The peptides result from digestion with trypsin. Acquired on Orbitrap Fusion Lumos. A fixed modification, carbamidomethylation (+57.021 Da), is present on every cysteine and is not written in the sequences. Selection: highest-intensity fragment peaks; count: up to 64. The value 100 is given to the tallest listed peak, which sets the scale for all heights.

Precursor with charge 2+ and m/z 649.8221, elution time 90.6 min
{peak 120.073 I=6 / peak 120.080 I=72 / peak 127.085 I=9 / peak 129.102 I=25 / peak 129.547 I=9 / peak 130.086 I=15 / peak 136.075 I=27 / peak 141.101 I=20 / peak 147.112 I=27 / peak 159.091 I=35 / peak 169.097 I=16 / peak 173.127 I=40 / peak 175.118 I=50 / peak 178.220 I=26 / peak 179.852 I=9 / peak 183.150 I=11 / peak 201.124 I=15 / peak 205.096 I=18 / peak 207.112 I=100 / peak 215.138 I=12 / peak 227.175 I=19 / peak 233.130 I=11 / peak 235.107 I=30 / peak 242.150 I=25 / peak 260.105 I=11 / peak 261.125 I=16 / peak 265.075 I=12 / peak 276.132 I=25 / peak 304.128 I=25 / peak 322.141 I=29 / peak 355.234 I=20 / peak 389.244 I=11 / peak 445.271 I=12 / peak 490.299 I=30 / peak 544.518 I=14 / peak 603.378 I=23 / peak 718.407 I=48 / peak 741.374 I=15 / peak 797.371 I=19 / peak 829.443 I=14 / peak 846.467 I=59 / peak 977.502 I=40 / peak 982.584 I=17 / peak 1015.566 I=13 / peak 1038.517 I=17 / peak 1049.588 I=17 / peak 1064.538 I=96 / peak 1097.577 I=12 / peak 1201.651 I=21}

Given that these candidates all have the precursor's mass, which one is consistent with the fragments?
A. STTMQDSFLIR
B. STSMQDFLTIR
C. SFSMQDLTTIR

Selected: C, SFSMQDLTTIR.

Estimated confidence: secure
Peak assignments: 120.080 is imm F, 175.118 is y1, 207.112 is a2, 215.138 is internal LT, 235.107 is b2, 260.105 is internal MQ, 304.128 is b3-18, 322.141 is b3, 389.244 is y3, 490.299 is y4, 603.378 is y5, 718.407 is y6, 829.443 is y7-17, 846.467 is y7, 977.502 is y8, 1064.538 is y9